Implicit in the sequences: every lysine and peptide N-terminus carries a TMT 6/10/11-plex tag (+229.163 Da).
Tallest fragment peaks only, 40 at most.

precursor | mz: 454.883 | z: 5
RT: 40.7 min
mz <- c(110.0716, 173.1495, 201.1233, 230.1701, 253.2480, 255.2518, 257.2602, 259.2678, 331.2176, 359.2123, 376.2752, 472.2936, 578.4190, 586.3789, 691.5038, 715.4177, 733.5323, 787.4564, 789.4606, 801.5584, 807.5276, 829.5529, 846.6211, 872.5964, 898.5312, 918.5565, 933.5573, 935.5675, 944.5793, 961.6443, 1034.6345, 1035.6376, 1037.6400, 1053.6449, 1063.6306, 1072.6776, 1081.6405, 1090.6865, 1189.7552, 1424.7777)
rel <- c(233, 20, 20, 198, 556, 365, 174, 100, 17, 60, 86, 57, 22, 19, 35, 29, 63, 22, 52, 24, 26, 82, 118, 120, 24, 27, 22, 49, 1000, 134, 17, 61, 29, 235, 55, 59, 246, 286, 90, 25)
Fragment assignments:
376.2752 y1 +K
733.5323 y2 +K
846.6211 y3 +I
961.6443 y4 +D
1090.6865 y5 +E
1189.7552 y6 +V
359.2123 b1 +E
472.2936 b2 +L
829.5529 b3 +K
944.5793 b4 +D
1081.6405 b5 +H
1424.7777 b8 +VED
1072.6776 y5-H2O
586.3789 y6-H2O++
1063.6306 b5-H2O
331.2176 a1
801.5584 a3
1053.6449 a5
715.4177 int(EDIK)
110.0716 imm. H
230.1701 cleaved tag
Top candidate: ELKDHVEDIKK, confident, 99%
PTMs: only the fixed ones
Calculated mass: 2269.3817 Da
Explained intensity: 64%
From protein: Glucose-6-phosphate isomerase (KIW84_011990, A0A9D5BGD5)
Protein positions: 15-25
Taxon: Pisum sativum
Measured neutral mass: 2269.379 Da
Residues the ladder does not order: none

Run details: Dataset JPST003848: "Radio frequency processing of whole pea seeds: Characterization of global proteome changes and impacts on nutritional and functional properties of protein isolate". The sample material stems from Lathyrus oleraceus subsp. oleraceus. Conditions of this sample: material: seed protein isolate. Protease for the digest: trypsin. Source instrument: Q Exactive.